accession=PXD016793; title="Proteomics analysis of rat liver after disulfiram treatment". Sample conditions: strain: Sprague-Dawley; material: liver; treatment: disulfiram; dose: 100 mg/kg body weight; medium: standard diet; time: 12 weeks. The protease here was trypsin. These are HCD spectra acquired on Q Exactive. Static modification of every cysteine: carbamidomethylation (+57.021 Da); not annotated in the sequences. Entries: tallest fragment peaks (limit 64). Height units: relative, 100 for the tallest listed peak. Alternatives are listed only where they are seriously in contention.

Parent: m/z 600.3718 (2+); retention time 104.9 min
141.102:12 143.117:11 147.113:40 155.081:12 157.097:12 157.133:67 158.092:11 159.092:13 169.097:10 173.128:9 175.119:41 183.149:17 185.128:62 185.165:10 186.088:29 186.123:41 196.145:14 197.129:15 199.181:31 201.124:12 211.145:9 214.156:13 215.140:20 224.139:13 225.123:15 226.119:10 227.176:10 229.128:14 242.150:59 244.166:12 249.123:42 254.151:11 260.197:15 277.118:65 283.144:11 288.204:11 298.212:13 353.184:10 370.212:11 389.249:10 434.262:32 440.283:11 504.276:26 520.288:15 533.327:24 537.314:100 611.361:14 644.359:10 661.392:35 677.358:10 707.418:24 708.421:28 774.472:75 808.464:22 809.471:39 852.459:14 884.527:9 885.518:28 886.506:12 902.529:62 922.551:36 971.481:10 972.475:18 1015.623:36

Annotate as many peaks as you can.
{"147.11": "y1 +K", "434.26": "y3 +MR", "661.39": "y5 +RA", "774.47": "y6 +I", "902.53": "y7 +Q", "1015.62": "y8 +L", "185.13": "b2 +AL", "298.21": "b3 +L", "644.36": "y5-NH3", "885.52": "y7-NH3", "157.13": "a2"}

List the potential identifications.
ALLQIRAMRK
Match confidence: 95%

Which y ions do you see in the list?
y1, y3, y5, y6, y7 and y8.

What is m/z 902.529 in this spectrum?
m/z 902.529 is identified as y7, representing the last 7 residues (QIRAMRK), charge 1+.